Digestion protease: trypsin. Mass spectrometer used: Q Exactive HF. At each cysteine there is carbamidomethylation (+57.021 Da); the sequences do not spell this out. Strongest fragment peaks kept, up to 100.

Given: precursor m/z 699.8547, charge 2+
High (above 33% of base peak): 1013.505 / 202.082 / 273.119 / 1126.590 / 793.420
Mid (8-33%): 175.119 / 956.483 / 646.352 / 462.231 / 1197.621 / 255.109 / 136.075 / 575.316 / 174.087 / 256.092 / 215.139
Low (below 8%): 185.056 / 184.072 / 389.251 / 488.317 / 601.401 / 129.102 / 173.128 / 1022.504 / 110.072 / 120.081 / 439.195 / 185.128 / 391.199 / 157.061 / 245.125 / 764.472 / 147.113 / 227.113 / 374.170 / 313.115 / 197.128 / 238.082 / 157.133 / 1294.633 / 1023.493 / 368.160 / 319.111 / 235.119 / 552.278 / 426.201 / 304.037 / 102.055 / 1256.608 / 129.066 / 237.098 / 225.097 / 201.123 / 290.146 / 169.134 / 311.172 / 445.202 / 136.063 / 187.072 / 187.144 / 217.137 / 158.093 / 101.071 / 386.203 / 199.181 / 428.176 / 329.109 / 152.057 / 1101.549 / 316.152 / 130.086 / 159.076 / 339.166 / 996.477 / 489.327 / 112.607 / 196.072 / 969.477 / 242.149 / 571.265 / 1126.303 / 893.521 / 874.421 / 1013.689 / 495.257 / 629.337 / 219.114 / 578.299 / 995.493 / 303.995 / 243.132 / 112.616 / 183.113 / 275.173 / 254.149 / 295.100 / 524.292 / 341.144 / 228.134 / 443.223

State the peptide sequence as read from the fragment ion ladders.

The precursor is at m/z 699.8547, its charge is 2+, and its neutral mass is 1397.695 Da.

y ions: C-terminus first, starting mass water plus a proton (19.018):
y1 175.119: +156.101 = R
y2 290.146: +115.027 = D
y4 462.231: +172.085 = a gap that could be A + T
y5 575.316: +113.085 = L/I
y6 646.352: +71.036 = A
y7 793.420: +147.068 = F
y8 956.483: +163.063 = Y
y9 1013.505: +57.022 = G
y10 1126.590: +113.085 = L/I
y11 1197.621: +71.031 = A
Remainder from the last y ion to MH+: 201.08 = a gap that could be N + S

b series, read from the N-terminus, beginning at a proton (1.007):
b2 202.082: +201.075 = a gap that could be N + S
b3 273.119: +71.037 = A
b4 386.203: +113.084 = L/I
b5 443.223: +57.020 = G

Sequence with mass gaps: [201.075 Da]ALGYFAL[172.085 Da]DR. L stands for leucine or isoleucine, which have the same mass.

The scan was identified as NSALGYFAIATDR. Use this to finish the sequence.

201.075: NS, 201.075 by calculation
172.085: AT, 172.085 by calculation
The whole peptide comes to 1397.694 Da, against 1397.695 measured.

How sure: high, 99%
Fragment annotation:
1013.505 y9
202.082 b2
273.119 b3
1126.590 y10
793.420 y7
175.119 y1
956.483 y8
646.352 y6
462.231 y4
1197.621 y11
255.109 b3-H2O
136.075 Imm-Y
575.316 y5
174.087 a2
256.092 b3-NH3
185.056 b2-NH3
184.072 b2-H2O
120.081 Imm-F
439.195 int(GYFA)
185.128 int(AL)
245.125 a3
374.170 y3-NH3
157.133 int(AL-CO)
368.160 int(GYF)
426.201 b5-NH3
290.146 y2
445.202 y4-NH3
158.093 y1-NH3
386.203 b4
159.076 int(SA)
996.477 y9-NH3
242.149 int(ALG)
495.257 int(YFAI)
219.114 int(FA)
995.493 y9-H2O
443.223 b5